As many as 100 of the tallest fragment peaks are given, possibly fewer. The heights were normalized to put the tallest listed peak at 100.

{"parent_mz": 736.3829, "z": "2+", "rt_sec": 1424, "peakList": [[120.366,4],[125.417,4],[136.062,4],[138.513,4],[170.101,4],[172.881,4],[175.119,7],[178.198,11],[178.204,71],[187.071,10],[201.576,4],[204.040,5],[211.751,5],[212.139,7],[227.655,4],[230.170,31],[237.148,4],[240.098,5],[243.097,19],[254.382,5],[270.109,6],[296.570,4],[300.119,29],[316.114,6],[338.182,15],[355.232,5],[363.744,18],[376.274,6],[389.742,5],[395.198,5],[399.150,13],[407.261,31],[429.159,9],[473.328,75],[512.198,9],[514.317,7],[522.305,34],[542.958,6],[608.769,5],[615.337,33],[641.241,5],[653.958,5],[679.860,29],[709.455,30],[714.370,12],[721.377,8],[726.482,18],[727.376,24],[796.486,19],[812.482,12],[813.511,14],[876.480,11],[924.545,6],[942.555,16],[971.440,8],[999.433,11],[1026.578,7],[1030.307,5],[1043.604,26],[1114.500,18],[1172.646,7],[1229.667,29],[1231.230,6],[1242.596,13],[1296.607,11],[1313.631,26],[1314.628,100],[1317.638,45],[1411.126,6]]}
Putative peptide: (ac)-AEGETESPRPK(tmt)
How sure: secure, 99%
Modified residues: acetylation on the N-terminus and a TMT 6/10/11-plex tag on K11
Formula: C59[13C]4H103N16[15N]O23
Explained intensity: 51%
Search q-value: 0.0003
Organism: Mus musculus
Order not fixed by the main ion series: P8-R9
Fragment ions:
* 187.071 = internal EG
* 230.170 = intact tag
* 243.097 = b2
* 300.119 = b3
* 316.114 = internal EGE
* 376.274 = y1
* 407.261 = y5 2+
* 429.159 = b4
* 473.328 = y2
* 512.198 = b5-H2O
* 522.305 = y7 2+
* 615.337 = y9 2+
* 641.241 = b6-H2O
* 679.860 = y10 2+
* 709.455 = y4-NH3
* 726.482 = y4
* 727.376 = prec-H2O 2+
* 796.486 = y5-NH3
* 813.511 = y5
* 924.545 = y6-H2O
* 942.555 = y6
* 971.440 = a9
* 999.433 = b9
* 1026.578 = y7-NH3
* 1043.604 = y7
* 1172.646 = y8
* 1229.667 = y9

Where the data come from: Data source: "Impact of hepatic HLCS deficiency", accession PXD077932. organism=Mus musculus. Proteolysis: trypsin. Setup: Orbitrap Fusion Lumos, HCD.